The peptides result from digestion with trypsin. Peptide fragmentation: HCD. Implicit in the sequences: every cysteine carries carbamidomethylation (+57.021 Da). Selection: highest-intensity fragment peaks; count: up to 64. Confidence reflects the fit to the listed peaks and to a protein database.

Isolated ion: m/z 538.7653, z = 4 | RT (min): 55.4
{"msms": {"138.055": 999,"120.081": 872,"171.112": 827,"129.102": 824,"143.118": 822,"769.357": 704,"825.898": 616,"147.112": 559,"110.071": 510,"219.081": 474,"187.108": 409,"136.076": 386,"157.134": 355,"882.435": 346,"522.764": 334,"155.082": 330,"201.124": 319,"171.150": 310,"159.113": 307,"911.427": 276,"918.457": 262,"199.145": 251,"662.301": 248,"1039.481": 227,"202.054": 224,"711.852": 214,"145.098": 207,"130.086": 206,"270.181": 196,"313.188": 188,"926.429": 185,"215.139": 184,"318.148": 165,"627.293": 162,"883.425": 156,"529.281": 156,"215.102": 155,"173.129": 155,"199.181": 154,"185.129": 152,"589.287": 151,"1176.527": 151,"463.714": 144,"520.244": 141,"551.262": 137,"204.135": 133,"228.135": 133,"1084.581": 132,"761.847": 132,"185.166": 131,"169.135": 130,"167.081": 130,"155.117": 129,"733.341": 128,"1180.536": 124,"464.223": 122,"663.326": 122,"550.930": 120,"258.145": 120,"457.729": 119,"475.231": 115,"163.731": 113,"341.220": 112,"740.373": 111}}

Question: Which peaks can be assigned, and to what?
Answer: 147.112: y1 +K, 911.427: y8, 1039.481: y9 +Q, 520.244: y9^2, 1176.527: y10 +H, 662.301: y11^2 +F, 711.852: y12^2 +V, 769.357: y13^2 +D, 825.898: y14^2 +I, 550.930: y14^3, 882.435: y15^2 +L, 219.081: b2 +AM[+15.9949], 318.148: b3 +V, 129.102: y1-H2O, 130.086: y1-NH3, 155.082: b2-CH4SO, 464.223: internal-YSGR, 110.071: imm H, 120.081: imm F, 136.076: imm Y, 551.262: y14^3+i

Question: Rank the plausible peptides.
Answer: AM[+15.9949]VALIDVFHQYSGREGDK
Confidence: secure

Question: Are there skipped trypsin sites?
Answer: Missed cleavage count: 1; located after R15.

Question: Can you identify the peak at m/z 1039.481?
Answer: For m/z 1039.481, the assignment is y9: the last 9 residues (QYSGREGDK), charge 1+.

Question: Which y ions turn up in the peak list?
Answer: y1, y8, y9, y10, y11, y12, y13, y14 and y15.